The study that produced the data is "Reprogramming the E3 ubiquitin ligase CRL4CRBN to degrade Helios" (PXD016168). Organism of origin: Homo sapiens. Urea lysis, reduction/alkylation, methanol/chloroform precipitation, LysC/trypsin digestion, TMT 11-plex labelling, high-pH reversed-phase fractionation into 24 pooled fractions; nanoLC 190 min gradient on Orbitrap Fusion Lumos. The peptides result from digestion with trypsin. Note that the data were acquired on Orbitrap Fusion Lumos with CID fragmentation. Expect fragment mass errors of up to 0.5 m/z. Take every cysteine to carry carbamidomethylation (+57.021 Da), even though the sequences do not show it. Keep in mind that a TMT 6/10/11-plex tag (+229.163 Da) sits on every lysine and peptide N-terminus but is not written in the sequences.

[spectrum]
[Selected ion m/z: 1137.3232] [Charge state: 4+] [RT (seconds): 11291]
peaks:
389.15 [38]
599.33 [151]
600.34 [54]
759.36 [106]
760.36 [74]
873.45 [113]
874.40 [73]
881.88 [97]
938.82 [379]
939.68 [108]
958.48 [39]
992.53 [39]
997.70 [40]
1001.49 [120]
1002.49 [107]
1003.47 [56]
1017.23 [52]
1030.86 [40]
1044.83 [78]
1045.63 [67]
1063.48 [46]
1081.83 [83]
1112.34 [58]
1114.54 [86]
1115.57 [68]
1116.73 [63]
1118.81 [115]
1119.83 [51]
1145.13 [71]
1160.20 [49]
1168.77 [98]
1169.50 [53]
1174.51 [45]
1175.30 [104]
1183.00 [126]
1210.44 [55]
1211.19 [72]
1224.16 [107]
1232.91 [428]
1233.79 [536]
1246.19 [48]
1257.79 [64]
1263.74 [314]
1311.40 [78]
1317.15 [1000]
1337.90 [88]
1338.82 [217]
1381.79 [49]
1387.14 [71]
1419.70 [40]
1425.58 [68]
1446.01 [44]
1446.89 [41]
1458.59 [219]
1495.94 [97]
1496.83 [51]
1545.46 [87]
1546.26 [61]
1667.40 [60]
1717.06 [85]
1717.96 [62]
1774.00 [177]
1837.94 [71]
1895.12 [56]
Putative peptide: FLGPEIFFHPEFANPDFTQPISEVVDEVIQNCPIDVR selected as M+1
Certainty: 35%
Not ruled out: FLGPEIFFHPEFAN[Deamidated]PDFTQPISEVVDEVIQNCPIDVR, probability 30%
The extra dalton could be deamidation or an isotope peak.
Observed mass: 4545.264 Da (M+1 peak)
Fragment ions, taking the likeliest candidate: 1232.91 (b19++) | 938.82 (b14++) | 599.33 (y5) | 1001.49 (y8) | 873.45 (y7) | 759.36 (y6) | 1168.77 (b18++) | 881.88 (b13++) | 1337.90 (b21++) | 1114.54 (y9) | 874.40 (y7 iso1) | 1115.57 (y9 iso1) | 600.34 (y5 iso1) | 389.15 (y3)